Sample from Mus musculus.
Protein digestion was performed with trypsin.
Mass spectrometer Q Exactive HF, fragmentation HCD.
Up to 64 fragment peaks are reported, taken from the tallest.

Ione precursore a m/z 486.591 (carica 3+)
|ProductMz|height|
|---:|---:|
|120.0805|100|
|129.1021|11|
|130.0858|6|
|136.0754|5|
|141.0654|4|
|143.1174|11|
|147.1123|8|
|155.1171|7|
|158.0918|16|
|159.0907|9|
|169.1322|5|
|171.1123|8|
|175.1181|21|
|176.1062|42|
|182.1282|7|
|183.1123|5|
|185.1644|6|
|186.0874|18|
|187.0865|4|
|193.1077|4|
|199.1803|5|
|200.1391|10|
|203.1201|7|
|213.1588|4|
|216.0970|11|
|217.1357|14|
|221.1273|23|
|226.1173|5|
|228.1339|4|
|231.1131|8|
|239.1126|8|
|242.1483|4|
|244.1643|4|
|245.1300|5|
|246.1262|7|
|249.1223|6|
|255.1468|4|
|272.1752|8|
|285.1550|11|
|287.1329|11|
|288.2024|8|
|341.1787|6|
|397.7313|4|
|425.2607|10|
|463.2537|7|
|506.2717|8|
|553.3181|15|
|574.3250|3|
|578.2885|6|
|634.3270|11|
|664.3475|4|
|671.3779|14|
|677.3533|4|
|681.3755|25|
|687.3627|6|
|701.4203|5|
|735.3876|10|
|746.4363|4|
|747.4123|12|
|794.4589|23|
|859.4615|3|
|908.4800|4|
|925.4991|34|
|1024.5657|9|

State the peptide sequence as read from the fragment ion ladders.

The precursor sits at m/z 486.591 with charge 3+, so the neutral mass is 1456.751 Da.

y series, reading in from the C-terminus, initial value water plus a proton (19.018):
y1 175.1181: +156.1003 = R
y2 288.2024: +113.0843 = L/I
y3 425.2607: +137.0583 = H
y4 553.3181: +128.0574 = Q
y5 681.3755: +128.0574 = Q
y6 794.4589: +113.0834 = L/I
y7 925.4991: +131.0402 = M
y8 1024.5657: +99.0666 = V
Last y -> MH+ (whole peptide): 433.19 = a gap, not read here

The steps fix [gap 433.19]VMLQQHLR, where a mass stands for residues that they leave open. Mass does not tell L from I, so L stands for either.

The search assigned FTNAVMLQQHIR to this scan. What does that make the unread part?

The gap of 433.19 is FTNA, calculated 433.196.
The peptide's calculated mass is 1456.761 Da.

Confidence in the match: confident, 99%
Fragment annotation: 120.0805 = immonium F; 143.1174 = internal-AV-CO; 158.0918 = y1-NH3+; 171.1123 = internal-AV; 175.1181 = y1+; 186.0874 = internal-NA; 216.0970 = internal-TN; 217.1357 = internal-ML-CO; 221.1273 = a2+; 231.1131 = b2-H2O+; 242.1483 = internal-LQ; 245.1300 = internal-ML; 249.1223 = b2+; 285.1550 = internal-NAV; 287.1329 = internal-TNA; 288.2024 = y2+; 397.7313 = y6++; 425.2607 = y3+; 463.2537 = y7++; 553.3181 = y4+; 664.3475 = y5-NH3+; 681.3755 = y5+; 794.4589 = y6+; 908.4800 = y7-NH3+; 925.4991 = y7+; 1024.5657 = y8+